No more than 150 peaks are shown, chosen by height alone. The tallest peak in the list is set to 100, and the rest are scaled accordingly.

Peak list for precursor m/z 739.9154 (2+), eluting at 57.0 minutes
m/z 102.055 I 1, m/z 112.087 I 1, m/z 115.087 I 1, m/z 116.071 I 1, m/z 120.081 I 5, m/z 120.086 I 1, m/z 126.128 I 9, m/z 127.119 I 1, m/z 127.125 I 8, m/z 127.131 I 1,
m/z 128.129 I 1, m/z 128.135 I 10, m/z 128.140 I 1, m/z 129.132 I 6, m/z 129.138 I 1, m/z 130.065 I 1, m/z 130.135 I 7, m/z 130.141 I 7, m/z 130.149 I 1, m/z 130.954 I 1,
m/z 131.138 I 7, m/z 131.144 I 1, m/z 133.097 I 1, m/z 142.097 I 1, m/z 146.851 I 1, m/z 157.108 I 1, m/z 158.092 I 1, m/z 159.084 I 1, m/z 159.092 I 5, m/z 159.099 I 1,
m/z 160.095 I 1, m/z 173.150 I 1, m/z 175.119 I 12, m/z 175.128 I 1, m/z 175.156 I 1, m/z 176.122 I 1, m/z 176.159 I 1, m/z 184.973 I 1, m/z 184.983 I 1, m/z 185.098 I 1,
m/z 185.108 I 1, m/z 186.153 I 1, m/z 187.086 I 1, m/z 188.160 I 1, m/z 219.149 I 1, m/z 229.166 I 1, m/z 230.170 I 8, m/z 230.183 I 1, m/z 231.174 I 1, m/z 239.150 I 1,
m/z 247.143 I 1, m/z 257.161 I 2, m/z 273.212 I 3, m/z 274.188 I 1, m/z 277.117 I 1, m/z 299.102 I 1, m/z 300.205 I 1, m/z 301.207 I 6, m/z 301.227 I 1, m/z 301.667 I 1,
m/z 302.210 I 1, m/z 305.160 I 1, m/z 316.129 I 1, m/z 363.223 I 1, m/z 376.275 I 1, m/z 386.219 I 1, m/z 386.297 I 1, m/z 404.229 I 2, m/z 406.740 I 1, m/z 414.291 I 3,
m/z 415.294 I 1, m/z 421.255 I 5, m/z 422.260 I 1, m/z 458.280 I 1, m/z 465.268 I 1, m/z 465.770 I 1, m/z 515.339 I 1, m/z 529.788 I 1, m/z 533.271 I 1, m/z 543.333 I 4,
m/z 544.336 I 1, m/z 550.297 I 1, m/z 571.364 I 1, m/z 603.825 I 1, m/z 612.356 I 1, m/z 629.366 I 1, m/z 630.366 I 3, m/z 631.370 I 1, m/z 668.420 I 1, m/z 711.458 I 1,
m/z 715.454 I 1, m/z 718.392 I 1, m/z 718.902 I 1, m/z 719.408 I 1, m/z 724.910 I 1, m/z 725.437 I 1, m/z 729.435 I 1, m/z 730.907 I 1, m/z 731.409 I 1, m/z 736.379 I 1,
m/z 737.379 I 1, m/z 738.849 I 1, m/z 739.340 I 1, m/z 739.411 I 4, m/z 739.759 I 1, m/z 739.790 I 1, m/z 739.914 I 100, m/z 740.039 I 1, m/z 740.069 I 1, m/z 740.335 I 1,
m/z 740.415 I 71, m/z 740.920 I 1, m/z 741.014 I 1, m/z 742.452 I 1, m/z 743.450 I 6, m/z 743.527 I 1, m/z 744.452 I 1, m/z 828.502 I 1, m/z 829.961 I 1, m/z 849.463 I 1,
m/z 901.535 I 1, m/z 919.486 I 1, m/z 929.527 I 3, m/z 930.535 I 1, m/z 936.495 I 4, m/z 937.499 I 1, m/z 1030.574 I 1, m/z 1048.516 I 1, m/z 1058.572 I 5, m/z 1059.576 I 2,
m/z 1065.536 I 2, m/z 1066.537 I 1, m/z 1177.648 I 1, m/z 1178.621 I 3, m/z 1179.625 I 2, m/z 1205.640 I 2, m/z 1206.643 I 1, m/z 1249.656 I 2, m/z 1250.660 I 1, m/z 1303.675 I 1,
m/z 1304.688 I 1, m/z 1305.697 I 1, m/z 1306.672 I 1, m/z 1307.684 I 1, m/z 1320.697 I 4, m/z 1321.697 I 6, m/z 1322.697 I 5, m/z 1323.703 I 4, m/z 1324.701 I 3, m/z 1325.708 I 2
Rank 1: (tmt)-ALESLWEFVR
Conf.: 0.99
Other contenders: none close
Intensity explained: 67% | Bonds covered: 9 of 9 | Neutral mass: 1477.816 Da | Stretches of unproven order: none
Matched peaks: 175.119 (y1), 274.188 (y2), 421.255 (y3), 550.297 (y4), 736.379 (y5), 849.463 (y6), 936.495 (y7), 1065.536 (y8), 533.271 (y8²⁺), 1178.621 (y9), 301.207 (b1), 414.291 (b2), 543.333 (b3), 630.366 (b4), 743.450 (b5), 929.527 (b6), 1058.572 (b7), 1205.640 (b8), 157.108 (y1-H2O), 158.092 (y1-NH3), 257.161 (y2-NH3), 404.229 (y3-NH3), 1048.516 (y8-NH3), 612.356 (b4-H2O), 725.437 (b5-H2O), 273.212 (a1), 386.297 (a2), 515.339 (a3), 715.454 (a5), 901.535 (a6), 1030.574 (a7), 1177.648 (a8), 730.907 (parent-H2O²⁺), 739.914 (parent²⁺), 219.149 (int(FV-CO)), 247.143 (int(FV)), 277.117 (int(EF)), 316.129 (int(WE)), 102.055 (E immonium), 112.087 (R-NH3 immonium), 120.081 (F immonium), 159.092 (W immonium), 230.170 (tag ion), 126.128 (reporter ion), 127.119 (reporter ion), 127.125 (reporter ion), 127.131 (reporter ion), 128.129 (reporter ion), 128.135 (reporter ion), 128.140 (reporter ion), 129.132 (reporter ion), 129.138 (reporter ion), 130.135 (reporter ion), 130.141 (reporter ion), 131.138 (reporter ion), 131.144 (reporter ion), 160.095 (W immonium M+1), 176.122 (y1 M+1), 231.174 (tag ion M+1), 302.210 (b1 M+1), 415.294 (b2 M+1), 422.260 (y3 M+1), 544.336 (b3 M+1), 631.370 (b4 M+1), 731.409 (parent-H2O²⁺ M+1), 737.379 (y5 M+1), 744.452 (b5 M+1), 930.535 (b6 M+1), 937.499 (y7 M+1), 1059.576 (b7 M+1), 1066.537 (y8 M+1), 1179.625 (y9 M+1), 1206.643 (b8 M+1)

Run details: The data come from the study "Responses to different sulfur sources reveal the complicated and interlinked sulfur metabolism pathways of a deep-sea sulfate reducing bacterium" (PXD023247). The sample was taken from Oceanidesulfovibrio marinus. The sample: run type: fraction series; strain: CS1; material: cells. Proteins were subjected to digestion with trypsin. Instrument: Q Exactive Plus, HCD.